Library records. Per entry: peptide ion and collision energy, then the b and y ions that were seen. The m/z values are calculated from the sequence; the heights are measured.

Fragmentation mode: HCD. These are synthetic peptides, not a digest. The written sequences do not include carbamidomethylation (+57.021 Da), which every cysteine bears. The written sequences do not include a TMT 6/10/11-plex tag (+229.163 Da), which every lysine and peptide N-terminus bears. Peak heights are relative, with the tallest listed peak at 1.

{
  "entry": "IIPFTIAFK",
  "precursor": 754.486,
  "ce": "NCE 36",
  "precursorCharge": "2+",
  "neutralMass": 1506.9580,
  "m_z": [343.254,376.276,456.338,523.344,526.821,553.391,583.363,594.381,700.460,707.465,801.507,808.513,914.591,955.581,985.628,1052.634,1132.697,1165.718],
  "int": [0.92,0.21,0.86,0.24,0.02,0.02,0.02,0.30,0.05,0.12,0.09,0.14,0.06,0.08,0.07,1.00,0.04,0.18],
  "ion": ["b1","y1","b2","y2","y7++","b3","y8++","y3","b4","y4","b5","y5","b6","y6","b7","y7","b8","y8"]
}

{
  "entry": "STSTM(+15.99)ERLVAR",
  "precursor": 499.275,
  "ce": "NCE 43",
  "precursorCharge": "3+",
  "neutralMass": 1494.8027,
  "m_z": [175.119,246.156,307.708,317.202,345.224,372.230,418.250,458.309,505.282,519.758,576.300,590.311,606.330,625.834,661.353,753.365],
  "int": [1.00,0.26,0.30,0.20,0.35,0.16,0.36,0.53,0.42,0.06,0.04,0.02,0.30,0.02,0.02,0.01],
  "ion": ["y1","y2","y5++","b1","y3","y6++","b2","y4","b3","b7++","b8++","y10++","b4","b9++","b10++","b5"]
}

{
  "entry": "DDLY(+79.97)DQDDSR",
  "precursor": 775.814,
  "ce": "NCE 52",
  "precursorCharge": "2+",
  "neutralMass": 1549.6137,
  "m_z": [175.119,262.151,345.197,377.178,460.224,492.205,573.308,620.263,816.338,931.365],
  "int": [0.44,1.00,0.23,0.14,0.80,0.01,0.15,0.05,0.02,0.02],
  "ion": ["y1","y2","b1","y3","b2","y4","b3","y5","b4","b5"]
}

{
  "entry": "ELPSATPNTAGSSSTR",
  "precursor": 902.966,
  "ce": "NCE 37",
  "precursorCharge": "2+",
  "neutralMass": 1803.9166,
  "m_z": [175.119,276.167,359.213,363.199,450.231,472.297,537.263,569.350,594.284,656.382,665.321,667.321,723.863,727.419,766.369,828.466,880.412,977.465,1039.562,1078.512,1140.610,1149.549,1211.647,1236.582,1333.634,1446.718,1630.812],
  "int": [0.11,0.02,1.00,0.02,0.02,0.57,0.01,0.03,0.04,0.07,0.05,0.01,0.01,0.12,0.03,0.18,0.02,0.24,0.02,0.06,0.01,0.04,0.01,0.05,0.46,0.10,0.02],
  "ion": ["y1","y2","b1","y3","y4","b2","y5","b3","y6","b4","y7","y14++","y15++","b5","y8","b6","y9","y10","b8","y11","b9","y12","b10","y13","y14","y15","b15"]
}

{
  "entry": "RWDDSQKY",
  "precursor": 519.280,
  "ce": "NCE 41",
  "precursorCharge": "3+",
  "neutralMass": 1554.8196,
  "m_z": [182.081,193.639,344.192,386.271,401.706,445.222,509.251,539.339,667.398,687.378,754.430,802.405,869.457,889.437,984.484,1017.495,1170.563],
  "int": [0.38,0.17,1.00,0.25,0.91,0.09,0.08,0.65,0.13,0.20,0.49,0.46,0.16,0.13,0.07,0.33,0.06],
  "ion": ["y1","b1++","b3++","b1","b4++","b5++","b6++","y2","y3","b3","y4","b4","y5","b5","y6","b6","y7"]
}

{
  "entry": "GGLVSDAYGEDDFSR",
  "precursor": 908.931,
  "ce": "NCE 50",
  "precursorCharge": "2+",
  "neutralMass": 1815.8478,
  "m_z": [175.119,262.151,287.192,344.213,409.219,457.297,524.246,556.366,639.273,643.398,758.425,829.462,1059.438],
  "int": [0.79,0.17,0.42,1.00,0.46,0.80,0.13,0.22,0.02,0.09,0.53,0.06,0.01],
  "ion": ["y1","y2","b1","b2","y3","b3","y4","b4","y5","b5","b6","b7","y9"]
}

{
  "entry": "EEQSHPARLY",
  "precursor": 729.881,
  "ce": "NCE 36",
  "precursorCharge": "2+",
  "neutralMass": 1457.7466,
  "m_z": [182.081,359.213,420.706,451.266,488.255,504.751,582.802,616.314,619.356,639.344,703.346,756.415,840.405,843.447,971.506,1008.495,1100.548],
  "int": [0.12,0.35,0.13,0.12,0.36,0.17,0.92,0.34,0.61,0.18,0.70,0.28,1.00,0.35,0.43,0.09,0.56],
  "ion": ["y1","b1","b5++","y3","b2","b7++","b8++","b3","y5","b9++","b4","y6","b5","y7","y8","b7","y9"]
}

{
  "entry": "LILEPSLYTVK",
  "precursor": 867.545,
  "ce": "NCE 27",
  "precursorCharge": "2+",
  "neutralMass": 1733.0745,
  "m_z": [343.254,376.276,456.338,475.344,518.816,569.422,576.392,696.421,698.465,739.455,795.518,852.539,882.550,939.571,995.634,1036.624,1158.697,1165.667,1259.745,1278.751,1358.813,1391.835],
  "int": [0.40,0.33,0.50,0.10,0.02,0.35,0.13,0.01,1.00,0.10,0.02,0.04,0.02,0.03,0.05,0.59,0.04,0.13,0.03,0.15,0.03,0.09],
  "ion": ["b1","y1","b2","y2","y7++","b3","y3","y10++","b4","y4","b5","y5","b6","y6","b7","y7","b8","y8","b9","y9","b10","y10"]
}

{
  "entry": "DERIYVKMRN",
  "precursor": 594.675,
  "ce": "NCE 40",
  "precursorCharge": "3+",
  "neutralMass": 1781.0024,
  "m_z": [133.061,289.162,315.674,345.197,453.748,520.300,576.842,630.341,654.892,719.414,743.425,747.431,1005.557,1039.592,1152.676],
  "int": [0.18,0.04,0.24,1.00,0.04,0.06,0.04,0.06,0.05,0.24,0.10,0.18,0.03,0.05,0.03],
  "ion": ["y1","y2","b3++","b1","b5++","y6++","y7++","b3","y8++","y9++","b4","b8++","b6","y6","y7"]
}